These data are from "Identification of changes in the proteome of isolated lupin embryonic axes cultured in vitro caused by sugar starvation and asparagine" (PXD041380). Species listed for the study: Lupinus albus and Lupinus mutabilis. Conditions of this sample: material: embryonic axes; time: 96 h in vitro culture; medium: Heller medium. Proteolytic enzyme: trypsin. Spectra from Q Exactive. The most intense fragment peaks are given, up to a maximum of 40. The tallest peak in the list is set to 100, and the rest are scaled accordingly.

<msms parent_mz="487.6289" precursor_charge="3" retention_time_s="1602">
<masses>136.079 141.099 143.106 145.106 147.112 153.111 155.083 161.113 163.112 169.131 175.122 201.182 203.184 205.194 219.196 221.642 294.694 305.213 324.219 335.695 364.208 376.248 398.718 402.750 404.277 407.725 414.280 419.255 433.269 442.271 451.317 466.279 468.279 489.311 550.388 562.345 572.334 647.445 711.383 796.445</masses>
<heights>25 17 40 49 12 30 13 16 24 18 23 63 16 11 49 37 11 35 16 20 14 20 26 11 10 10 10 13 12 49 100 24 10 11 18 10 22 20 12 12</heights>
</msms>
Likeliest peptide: [iTRAQ8plex]-HIDGSPVK[iTRAQ8plex], confident, 99%
PTMs: an iTRAQ 8-plex tag on the N-terminus and an iTRAQ 8-plex tag on K8; Molecular formula: C51[13C]14H109N17[15N]2O18; Calculated mass: 1459.8608 Da; Precursor error: +2.8 ppm; Intensity explained: 38%; Neutral mass: 1459.865 Da; Order not fixed by the main ion series: I2-D3
Fragment annotation: y1 at 451.317, y2 at 550.388, y3 at 647.445, y3++ at 324.219, b1 at 442.271, b1++ at 221.642, b3++ at 335.695, b4++ at 364.208, b5++ at 407.725, b5-H2O++ at 398.718, a1 at 414.280, whole tag at 305.213